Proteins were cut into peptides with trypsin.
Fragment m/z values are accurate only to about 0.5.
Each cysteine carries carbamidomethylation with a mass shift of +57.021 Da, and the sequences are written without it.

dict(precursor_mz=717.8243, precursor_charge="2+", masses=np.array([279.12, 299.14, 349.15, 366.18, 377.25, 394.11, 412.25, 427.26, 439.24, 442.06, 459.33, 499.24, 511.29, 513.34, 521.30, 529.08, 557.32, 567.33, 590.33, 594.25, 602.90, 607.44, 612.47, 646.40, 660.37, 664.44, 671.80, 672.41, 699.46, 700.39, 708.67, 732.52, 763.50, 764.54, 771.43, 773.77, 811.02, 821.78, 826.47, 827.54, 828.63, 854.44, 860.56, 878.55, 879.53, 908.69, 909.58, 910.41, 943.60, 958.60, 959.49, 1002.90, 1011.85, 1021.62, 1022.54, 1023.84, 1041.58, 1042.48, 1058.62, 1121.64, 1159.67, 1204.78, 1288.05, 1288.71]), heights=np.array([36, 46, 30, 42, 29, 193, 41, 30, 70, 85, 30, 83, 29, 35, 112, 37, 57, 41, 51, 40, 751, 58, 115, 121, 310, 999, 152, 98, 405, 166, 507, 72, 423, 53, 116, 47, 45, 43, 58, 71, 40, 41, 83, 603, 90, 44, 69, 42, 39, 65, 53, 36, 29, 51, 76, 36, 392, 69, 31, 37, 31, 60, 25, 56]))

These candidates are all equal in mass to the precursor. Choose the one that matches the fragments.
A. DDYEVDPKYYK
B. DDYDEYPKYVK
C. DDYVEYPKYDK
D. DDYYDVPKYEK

D, DDYYDVPKYEK. b and y ions that find a matching peak: 7 for A, 8 for B, 7 for C and 16 for D.

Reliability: 99%
Peak identities: y3 (439.24) | y4 (567.33) | y5 (664.44) | y6 (763.50) | y7 (878.55) | y8 (1041.58) | y8++ (521.30) | y9 (1204.78) | y9++ (602.90) | y10++ (660.37) | b3 (394.11) | b4 (557.32) | b5 (672.41) | b6 (771.43) | b9 (1159.67) | b10 (1288.71) | y5-H2O (646.40) | y7-H2O (860.56) | a3 (366.18) | precursor-H2O++ (708.67) | y6 isotope (764.54) | y7 isotope (879.53) | y8 isotope (1042.48)